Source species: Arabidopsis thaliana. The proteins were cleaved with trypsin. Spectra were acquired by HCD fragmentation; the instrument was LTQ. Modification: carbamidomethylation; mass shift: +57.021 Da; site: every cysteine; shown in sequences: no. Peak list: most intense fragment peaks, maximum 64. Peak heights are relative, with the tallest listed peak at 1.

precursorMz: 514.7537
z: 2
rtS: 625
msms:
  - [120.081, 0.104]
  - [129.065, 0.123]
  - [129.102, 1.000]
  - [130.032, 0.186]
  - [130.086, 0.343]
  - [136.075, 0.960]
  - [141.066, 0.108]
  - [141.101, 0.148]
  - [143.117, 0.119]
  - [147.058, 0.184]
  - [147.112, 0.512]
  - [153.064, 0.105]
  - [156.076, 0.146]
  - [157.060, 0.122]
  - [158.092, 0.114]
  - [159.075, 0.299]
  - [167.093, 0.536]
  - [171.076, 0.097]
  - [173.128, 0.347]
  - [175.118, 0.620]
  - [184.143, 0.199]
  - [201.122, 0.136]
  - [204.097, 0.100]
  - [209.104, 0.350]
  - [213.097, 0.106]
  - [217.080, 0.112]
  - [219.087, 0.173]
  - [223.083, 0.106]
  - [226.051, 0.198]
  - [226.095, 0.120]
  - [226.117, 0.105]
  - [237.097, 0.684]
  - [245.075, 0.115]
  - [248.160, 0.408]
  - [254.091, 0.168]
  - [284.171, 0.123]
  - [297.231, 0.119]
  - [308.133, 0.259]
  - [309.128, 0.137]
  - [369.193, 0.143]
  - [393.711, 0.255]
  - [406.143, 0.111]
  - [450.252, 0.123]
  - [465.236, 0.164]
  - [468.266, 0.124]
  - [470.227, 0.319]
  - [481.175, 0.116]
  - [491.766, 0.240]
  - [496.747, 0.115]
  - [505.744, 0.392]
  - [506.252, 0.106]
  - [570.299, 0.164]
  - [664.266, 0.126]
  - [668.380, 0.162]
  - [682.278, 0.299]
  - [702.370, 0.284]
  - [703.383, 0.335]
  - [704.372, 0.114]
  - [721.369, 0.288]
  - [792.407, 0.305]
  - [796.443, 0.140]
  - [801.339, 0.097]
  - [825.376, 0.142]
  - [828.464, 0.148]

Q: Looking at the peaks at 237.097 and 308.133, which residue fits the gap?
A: Observed difference: 71.036. Matching residue: alanine (A). Residue mass: 71.037.

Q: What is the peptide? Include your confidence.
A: [Formyl]-AHASTEGVTK (0.90)

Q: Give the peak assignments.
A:
129.102: y1-18
130.086: y1-17
147.112: y1
209.104: a2
219.087: b2-18
237.097: b2
248.160: y2
308.133: b3
465.236: y9(2+)
505.744: parent-18(2+)
664.266: b7-18
682.278: b7
721.369: y7
792.407: y8